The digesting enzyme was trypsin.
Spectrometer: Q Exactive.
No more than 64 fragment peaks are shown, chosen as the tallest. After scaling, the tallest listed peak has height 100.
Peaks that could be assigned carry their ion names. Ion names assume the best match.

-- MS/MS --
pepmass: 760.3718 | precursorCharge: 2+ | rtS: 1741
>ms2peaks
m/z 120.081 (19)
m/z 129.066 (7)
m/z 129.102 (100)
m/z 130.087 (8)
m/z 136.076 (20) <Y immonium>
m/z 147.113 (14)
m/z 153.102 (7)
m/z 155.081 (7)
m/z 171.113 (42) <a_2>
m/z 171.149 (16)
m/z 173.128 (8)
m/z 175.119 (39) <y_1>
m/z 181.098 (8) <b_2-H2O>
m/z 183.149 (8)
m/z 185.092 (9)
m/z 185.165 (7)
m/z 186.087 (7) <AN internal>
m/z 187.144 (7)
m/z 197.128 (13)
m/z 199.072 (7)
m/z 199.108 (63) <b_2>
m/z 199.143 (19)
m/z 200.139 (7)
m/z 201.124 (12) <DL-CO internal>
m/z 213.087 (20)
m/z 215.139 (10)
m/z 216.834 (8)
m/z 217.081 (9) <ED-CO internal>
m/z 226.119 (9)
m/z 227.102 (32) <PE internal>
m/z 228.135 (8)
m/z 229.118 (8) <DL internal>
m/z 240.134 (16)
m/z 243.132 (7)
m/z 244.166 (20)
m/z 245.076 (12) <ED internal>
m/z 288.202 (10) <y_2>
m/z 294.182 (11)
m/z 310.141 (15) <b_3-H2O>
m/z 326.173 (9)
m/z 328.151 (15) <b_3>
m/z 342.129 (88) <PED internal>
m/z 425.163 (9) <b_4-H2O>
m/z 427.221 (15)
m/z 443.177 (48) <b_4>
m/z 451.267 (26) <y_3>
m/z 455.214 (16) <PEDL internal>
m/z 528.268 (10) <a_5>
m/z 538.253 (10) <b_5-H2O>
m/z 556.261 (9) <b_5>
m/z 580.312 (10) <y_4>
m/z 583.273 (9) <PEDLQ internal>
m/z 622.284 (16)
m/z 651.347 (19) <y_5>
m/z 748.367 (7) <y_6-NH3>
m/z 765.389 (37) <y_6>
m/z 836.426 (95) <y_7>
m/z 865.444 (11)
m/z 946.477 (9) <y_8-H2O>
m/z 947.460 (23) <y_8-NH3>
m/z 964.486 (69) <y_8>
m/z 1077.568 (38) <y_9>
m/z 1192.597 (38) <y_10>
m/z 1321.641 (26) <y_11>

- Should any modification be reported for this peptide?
  No, none.

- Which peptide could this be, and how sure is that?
  #1 TPEDLQANAEYIR 99%

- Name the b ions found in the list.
  b2, b3, b4 and b5.